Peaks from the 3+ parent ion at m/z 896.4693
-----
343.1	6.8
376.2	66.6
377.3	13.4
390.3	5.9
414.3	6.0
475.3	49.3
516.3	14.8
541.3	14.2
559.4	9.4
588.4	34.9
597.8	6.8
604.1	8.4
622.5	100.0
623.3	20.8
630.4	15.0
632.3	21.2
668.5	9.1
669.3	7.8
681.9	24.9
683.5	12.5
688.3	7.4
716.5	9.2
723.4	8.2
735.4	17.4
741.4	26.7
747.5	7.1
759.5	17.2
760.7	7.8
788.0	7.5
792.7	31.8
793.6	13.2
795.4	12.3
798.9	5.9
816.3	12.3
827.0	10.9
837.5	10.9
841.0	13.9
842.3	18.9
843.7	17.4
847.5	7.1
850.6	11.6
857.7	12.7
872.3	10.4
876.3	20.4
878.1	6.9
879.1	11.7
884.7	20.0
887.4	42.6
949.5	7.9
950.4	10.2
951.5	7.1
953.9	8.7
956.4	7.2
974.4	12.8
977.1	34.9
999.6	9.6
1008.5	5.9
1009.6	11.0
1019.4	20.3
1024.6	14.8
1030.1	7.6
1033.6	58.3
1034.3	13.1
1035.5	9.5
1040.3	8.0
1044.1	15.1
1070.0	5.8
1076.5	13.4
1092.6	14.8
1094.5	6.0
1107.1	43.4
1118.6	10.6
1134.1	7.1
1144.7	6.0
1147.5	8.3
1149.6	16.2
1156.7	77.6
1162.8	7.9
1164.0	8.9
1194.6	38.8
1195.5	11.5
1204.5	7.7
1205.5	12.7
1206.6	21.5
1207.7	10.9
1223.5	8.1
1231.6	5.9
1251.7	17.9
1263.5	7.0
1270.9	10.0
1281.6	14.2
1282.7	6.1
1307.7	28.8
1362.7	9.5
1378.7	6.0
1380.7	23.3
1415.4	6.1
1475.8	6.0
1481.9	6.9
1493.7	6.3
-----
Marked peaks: 376.2 is y1, 475.3 is y2, 622.5 is y3, 735.4 is y4, 792.7 is y5, 1035.5 is y7, 1092.6 is y8, 1149.6 is y9, 1206.6 is y10, 1307.7 is y11, 1493.7 is y13, 747.5 is y13^2, 857.7 is y15^2, 559.4 is b3, 688.3 is b4, 759.5 is b5, 816.3 is b6, 887.4 is b7, 974.4 is b8, 1194.6 is b10, 1281.6 is b11, 1380.7 is b12, 827.0 is b16^2, 884.7 is b17^2, 977.1 is b19^2, 1033.6 is b20^2, 1107.1 is b21^2, 1156.7 is b22^2, 1475.8 is y13-H2O, 541.3 is b3-H2O, 1263.5 is b11-H2O, 632.3 is b11-H2O^2, 1362.7 is b12-H2O, 681.9 is b12-H2O^2, 1024.6 is b20-H2O^2, 1147.5 is b22-H2O^2, 741.4 is b5-H2O or b13^2, 377.3 is y1+i, 623.3 is y3+i, 793.6 is y5+i, 1195.5 is b10+i, 1207.7 is y10+i, 1282.7 is b11+i
Candidate: (+229.16)-TEVEAGASGYSVTGGGDQGIFVK(+229.16)
Match probability: 0.99
Modified residues: a TMT 6/10/11-plex tag on the N-terminus and a TMT 6/10/11-plex tag on K23
Chemical formula: C112[13C]8H189N27[15N]2O40
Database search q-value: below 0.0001
Precursor neutral mass: 2686.386 Da

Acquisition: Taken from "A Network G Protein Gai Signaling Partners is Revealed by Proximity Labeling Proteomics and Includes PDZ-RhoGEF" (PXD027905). This sample is of Homo sapiens origin. Enzyme used for proteolysis: trypsin. Fragmentation: CID; instrument: Orbitrap Fusion. Fragment masses are of low resolution, good to about 0.5 m/z.